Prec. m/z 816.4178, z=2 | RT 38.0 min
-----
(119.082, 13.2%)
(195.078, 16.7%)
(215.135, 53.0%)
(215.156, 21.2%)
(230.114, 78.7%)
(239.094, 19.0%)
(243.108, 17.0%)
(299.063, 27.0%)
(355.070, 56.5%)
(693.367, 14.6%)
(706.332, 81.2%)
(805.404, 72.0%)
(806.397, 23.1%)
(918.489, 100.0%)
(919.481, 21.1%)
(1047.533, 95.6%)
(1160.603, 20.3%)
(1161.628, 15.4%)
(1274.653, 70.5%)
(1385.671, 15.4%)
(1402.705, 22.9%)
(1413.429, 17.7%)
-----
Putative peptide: TQQNLEIVSTDVER (99%)
Modified residues: none; Explained intensity: 66%; Bond coverage: 7 of 13; Neutral mass: 1630.821 Da; Order not fixed by the main ion series: T1-Q2, S9-R14
Peaks accounted for:
- 230.114: b2
- 243.108: internal QN
- 706.332: y6
- 805.404: y7
- 918.489: y8
- 1047.533: y9
- 1160.603: y10
- 1274.653: y11
- 1385.671: y12-NH3
- 1402.705: y12

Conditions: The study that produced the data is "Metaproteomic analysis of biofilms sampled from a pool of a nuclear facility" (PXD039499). Experimental condition: organism: biofilm bacterial community (Sphingomonas, Caulobacter, Acidovorax); material: biofilm scraped from pool wall; setting: storage pool for radioactive materials in a nuclear facility. Enzymatic digestion was performed using trypsin. Instrument: Q Exactive HF.